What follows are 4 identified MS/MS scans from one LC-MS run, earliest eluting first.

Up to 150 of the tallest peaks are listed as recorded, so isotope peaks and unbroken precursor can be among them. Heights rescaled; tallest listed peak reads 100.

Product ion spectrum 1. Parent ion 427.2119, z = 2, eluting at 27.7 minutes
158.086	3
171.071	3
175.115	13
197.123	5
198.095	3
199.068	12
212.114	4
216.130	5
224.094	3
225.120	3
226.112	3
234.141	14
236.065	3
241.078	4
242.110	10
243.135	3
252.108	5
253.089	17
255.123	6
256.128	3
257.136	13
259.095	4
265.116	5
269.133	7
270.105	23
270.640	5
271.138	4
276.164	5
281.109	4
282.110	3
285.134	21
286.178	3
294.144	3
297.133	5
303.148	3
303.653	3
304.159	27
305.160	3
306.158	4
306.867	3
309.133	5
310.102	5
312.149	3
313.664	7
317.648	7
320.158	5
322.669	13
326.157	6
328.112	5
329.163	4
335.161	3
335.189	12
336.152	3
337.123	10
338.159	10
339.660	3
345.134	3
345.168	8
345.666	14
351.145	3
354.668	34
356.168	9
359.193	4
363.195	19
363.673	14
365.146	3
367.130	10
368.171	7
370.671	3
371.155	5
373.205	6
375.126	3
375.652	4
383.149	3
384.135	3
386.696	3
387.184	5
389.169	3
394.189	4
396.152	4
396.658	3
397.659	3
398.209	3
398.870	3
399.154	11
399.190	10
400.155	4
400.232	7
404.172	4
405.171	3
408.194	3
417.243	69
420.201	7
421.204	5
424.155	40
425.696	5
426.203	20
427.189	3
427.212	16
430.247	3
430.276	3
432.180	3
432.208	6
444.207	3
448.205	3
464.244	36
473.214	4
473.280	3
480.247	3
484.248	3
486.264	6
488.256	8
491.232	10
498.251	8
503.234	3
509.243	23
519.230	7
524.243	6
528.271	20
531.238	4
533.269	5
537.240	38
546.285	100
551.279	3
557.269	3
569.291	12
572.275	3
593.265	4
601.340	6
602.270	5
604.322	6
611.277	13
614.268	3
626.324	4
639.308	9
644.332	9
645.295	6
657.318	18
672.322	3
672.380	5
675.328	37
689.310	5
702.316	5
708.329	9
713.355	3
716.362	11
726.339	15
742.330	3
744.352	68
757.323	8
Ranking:
#1 HFAYTSK (0.90)
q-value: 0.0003 | Measured neutral mass: 852.409 Da
Peak identities: 216.130 (y2-18), 234.141 (y2), 257.136 (a2), 285.134 (b2), 335.189 (y3), 338.159 (b3-18), 356.168 (b3), 427.212 (parent^2), 480.247 (y4-18), 491.232 (a4), 498.251 (y4), 519.230 (b4), 551.279 (y5-18), 569.291 (y5), 602.270 (b5-18), 689.310 (b6-18), 716.362 (y6)

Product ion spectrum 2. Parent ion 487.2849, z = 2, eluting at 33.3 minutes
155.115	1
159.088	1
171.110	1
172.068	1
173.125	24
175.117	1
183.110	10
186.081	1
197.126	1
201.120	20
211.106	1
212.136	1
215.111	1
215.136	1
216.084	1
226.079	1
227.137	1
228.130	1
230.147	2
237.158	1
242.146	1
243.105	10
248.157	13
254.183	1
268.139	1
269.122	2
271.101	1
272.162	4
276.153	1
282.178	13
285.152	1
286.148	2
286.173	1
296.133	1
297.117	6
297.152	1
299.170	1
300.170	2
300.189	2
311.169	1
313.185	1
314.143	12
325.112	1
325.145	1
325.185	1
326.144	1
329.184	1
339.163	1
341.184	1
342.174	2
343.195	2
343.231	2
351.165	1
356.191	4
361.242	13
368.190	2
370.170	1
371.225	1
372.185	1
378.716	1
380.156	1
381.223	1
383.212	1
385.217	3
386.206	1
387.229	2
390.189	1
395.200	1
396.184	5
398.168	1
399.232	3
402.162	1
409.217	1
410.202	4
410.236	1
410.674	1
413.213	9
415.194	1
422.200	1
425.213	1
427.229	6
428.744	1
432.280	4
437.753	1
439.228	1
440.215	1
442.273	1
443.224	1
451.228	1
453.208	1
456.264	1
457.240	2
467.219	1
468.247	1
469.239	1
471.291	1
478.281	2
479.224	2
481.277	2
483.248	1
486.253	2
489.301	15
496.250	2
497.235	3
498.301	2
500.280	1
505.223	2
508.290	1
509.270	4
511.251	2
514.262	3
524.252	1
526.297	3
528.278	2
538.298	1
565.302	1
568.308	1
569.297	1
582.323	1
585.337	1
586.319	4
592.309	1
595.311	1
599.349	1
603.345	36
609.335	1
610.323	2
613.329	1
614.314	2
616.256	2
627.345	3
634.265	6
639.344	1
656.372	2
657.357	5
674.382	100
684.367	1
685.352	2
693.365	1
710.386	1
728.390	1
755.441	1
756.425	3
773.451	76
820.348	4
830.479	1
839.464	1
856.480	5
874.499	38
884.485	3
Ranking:
#1 VTVANGAITK (0.99)
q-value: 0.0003 | Measured neutral mass: 972.555 Da
Peak identities: 173.125 (a2), 183.110 (b2-18), 201.120 (b2), 230.147 (y2-18), 248.157 (y2), 272.162 (internal TVA), 282.178 (b3-18), 285.152 (internal VAN), 286.173 (internal AIT), 300.189 (b3), 314.143 (internal ANGA), 329.184 (y7-17^2), 342.174 (internal VANG), 343.195 (internal GAIT), 343.231 (y3-18), 356.191 (internal NGAI), 361.242 (y3), 371.225 (b4), 378.716 (y8-17^2), 387.229 (y8^2), 428.744 (y9-18^2), 432.280 (y4), 437.753 (y9^2), 468.247 (b5-17), 471.291 (y5-18), 478.281 (parent-18^2), 489.301 (y5), 585.337 (y6-18), 586.319 (y6-17), 595.311 (b7-18), 603.345 (y6), 613.329 (b7), 656.372 (y7-18), 657.357 (y7-17), 674.382 (y7), 755.441 (y8-18), 756.425 (y8-17), 773.451 (y8), 856.480 (y9-18), 874.499 (y9)

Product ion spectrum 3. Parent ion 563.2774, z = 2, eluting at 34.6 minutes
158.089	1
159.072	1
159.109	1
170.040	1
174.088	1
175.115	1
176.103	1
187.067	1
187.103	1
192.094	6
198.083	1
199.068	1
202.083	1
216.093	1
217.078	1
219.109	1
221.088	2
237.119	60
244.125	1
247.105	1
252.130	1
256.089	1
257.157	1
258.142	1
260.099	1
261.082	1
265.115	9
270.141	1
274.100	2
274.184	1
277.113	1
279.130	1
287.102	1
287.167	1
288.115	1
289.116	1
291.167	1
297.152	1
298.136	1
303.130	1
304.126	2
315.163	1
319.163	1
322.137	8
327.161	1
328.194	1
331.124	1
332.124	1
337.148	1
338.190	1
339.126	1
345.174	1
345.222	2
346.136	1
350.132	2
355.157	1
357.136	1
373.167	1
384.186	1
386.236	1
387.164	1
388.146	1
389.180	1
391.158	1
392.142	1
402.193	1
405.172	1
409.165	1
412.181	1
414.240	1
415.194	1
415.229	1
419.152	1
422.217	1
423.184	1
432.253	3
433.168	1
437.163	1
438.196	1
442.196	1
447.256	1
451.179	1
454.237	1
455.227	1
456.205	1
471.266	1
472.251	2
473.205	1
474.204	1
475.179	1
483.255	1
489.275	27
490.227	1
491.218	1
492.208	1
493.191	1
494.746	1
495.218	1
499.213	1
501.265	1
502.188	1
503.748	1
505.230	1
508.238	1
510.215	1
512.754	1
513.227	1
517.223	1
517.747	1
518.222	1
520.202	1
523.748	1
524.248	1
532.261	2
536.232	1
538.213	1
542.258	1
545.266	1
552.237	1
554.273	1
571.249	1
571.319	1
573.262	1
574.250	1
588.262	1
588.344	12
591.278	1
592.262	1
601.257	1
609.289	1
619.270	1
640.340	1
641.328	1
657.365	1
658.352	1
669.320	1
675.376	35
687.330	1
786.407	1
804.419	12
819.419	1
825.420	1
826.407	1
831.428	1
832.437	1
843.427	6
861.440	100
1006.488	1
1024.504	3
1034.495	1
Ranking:
#1 TYGESVGSAVR (0.99)
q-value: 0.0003 | Measured neutral mass: 1124.540 Da
Peak identities: 158.089 (y1-17), 175.115 (y1), 237.119 (a2), 244.125 (internal SVG), 247.105 (b2-18), 256.089 (internal GES-18), 257.157 (y2-17), 258.142 (internal SAV), 265.115 (b2), 274.100 (internal GES), 274.184 (y2), 304.126 (b3-18), 315.163 (internal VGSA), 322.137 (b3), 328.194 (y3-17), 332.124 (internal YGE-18), 338.190 (y7^2), 345.222 (y3), 350.132 (internal YGE), 373.167 (internal GESV), 414.240 (y4-18), 415.229 (y4-17), 422.217 (y9-18^2), 423.184 (a4), 432.253 (y4), 433.168 (b4-18), 437.163 (internal YGES), 451.179 (b4), 471.266 (y5-18), 472.251 (y5-17), 489.275 (y5), 503.748 (y10-18^2), 510.215 (a5), 512.754 (y10^2), 520.202 (b5-18), 538.213 (b5), 554.273 (parent-18^2), 571.319 (y6-17), 588.344 (y6), 619.270 (b6-18), 657.365 (y7-18), 658.352 (y7-17), 675.376 (y7), 786.407 (y8-18), 804.419 (y8), 843.427 (y9-18), 861.440 (y9), 1006.488 (y10-18), 1024.504 (y10)

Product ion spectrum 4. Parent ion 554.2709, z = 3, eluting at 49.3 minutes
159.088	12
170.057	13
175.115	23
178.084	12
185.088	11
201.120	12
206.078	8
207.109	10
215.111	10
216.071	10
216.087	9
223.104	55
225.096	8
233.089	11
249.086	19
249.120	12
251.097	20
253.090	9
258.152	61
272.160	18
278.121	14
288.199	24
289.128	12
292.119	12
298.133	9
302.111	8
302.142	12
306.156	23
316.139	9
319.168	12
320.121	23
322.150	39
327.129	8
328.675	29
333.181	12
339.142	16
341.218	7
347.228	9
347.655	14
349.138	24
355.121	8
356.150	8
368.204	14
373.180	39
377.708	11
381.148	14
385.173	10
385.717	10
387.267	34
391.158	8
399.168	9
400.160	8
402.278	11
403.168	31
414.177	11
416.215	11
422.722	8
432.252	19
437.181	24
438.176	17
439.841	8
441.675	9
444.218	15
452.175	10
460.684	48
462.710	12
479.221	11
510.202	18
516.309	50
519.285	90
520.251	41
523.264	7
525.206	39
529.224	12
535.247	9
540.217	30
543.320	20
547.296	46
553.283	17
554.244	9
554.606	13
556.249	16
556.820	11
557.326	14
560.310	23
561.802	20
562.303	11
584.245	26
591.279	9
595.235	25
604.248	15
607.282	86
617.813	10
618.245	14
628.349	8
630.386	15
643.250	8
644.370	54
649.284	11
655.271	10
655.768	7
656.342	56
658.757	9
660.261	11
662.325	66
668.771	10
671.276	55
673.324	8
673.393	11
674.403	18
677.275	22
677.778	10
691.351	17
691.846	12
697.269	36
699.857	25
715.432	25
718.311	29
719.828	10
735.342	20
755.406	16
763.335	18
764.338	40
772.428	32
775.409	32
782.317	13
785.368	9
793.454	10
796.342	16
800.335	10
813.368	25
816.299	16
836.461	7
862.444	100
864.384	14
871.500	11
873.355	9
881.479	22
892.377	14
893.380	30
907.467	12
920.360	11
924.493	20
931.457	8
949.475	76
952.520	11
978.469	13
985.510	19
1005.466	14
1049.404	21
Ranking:
#1 RDTAFGDELHSLSGR (0.90)
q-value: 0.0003 | Measured neutral mass: 1659.791 Da
Peak identities: 175.115 (y1), 215.111 (y2-17), 302.142 (y3-17), 316.139 (b6-17^2), 319.168 (y3), 328.675 (y6^2), 356.150 (b3-17), 373.180 (b3), 432.252 (y4), 438.176 (b8-17^2), 444.218 (b4), 519.285 (y5), 591.279 (b5), 656.342 (y6), 735.342 (b14-17^2), 763.335 (b7), 892.377 (b8), 1005.466 (b9)

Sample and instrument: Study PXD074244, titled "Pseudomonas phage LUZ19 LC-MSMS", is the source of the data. The material is from Pseudomonas phage LUZ19. Proteomic characterisation of purified virions of the lytic Pseudomonas aeruginosa phage LUZ19, done alongside cryo-electron microscopy of the virion structure and cryo-electron tomography of its attachment to host cells. A single sample was analysed to identify the virion proteins. Digestion protease: trypsin. Mass spectrometer: impact II.